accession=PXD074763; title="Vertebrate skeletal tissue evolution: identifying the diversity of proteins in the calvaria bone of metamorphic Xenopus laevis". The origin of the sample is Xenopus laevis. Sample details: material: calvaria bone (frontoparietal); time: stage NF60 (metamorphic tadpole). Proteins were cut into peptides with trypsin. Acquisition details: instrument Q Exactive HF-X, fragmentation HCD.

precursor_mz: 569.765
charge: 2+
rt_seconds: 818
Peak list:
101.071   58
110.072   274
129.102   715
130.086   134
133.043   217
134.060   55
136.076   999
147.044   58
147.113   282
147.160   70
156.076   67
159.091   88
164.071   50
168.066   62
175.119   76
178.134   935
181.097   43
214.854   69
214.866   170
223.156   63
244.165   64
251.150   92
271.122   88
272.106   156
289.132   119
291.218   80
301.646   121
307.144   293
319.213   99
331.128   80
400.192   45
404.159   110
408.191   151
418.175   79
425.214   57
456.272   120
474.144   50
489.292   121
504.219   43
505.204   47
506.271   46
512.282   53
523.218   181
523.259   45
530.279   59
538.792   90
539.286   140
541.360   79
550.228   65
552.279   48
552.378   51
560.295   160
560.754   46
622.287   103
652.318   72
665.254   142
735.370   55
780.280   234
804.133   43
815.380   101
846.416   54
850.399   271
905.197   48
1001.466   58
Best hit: C(+57.02)KDLVDTC(+57.02)K
Conf.: firm, 99%
Modified residues: carbamidomethylation on C1 and carbamidomethylation on C8
Elemental formula: C45H79N13O17S2
Theoretical neutral mass: 1137.5158 Da
Explained intensity: 34%
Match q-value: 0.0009
Observed mass: 1137.515 Da
Order not shown by the fragments: C1-K2
Peak identities:
mz,ion
129.102,y1-18
130.086,y1-17
133.043,a1
147.113,y1
271.122,b2-18
272.106,b2-17
289.132,b2
307.144,y2
404.159,b3
408.191,y3
505.204,y4-18
523.218,y4
560.754,p-18^2
622.287,y5
735.370,y6
850.399,y7